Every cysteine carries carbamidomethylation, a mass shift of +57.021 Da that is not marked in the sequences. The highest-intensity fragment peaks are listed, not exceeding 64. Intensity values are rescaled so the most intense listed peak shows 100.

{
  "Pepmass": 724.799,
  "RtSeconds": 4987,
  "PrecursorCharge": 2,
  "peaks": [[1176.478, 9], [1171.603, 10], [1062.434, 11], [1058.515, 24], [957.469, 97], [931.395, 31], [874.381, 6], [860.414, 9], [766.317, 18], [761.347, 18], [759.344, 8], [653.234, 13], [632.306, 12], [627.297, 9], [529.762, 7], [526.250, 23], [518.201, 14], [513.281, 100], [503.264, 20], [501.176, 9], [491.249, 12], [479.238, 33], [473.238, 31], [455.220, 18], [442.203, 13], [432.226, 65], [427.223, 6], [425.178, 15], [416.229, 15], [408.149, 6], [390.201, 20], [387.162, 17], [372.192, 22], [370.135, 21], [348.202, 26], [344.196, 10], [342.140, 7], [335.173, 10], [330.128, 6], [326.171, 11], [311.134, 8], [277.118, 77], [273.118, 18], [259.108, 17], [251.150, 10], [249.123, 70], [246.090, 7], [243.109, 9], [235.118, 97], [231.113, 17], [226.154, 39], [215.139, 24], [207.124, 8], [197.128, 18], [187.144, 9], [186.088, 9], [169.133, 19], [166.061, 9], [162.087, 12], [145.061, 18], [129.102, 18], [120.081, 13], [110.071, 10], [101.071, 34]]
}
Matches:
  SGQNMGDMDPHIF, near certain, 99%
Monoisotopic mass: 1447.5860 Da
Backbone bonds with an ion: 8 of 12
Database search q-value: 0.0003
Observed mass: 1447.583 Da
Order taken from the database: S1-G2, M8-D9, H11-F13
Ion assignments: 513.281 is y4; 101.071 is Q immonium; 931.395 is y8; 348.202 is internal PHI; 370.135 is b4-NH3; 273.118 is b3; 145.061 is b2; 387.162 is b4; 416.229 is y3; 518.201 is b5; 120.081 is F immonium; 1062.434 is y9; 110.071 is H immonium; 1176.478 is y10; 501.176 is b5-NH3; 759.344 is y6; 874.381 is y7

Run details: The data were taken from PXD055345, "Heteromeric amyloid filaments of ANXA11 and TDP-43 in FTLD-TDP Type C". Sample source (organism): Homo sapiens. Recorded for this sample: material: prefrontal cortex, sarkosyl-insoluble filament extract; clinical group: FTLD-TDP type C; extract: sarkosyl-insoluble, chymotrypsin digest; fraction: 2. Proteolysis was carried out with chymotrypsin. Instrument: Q Exactive Plus; fragmentation: HCD.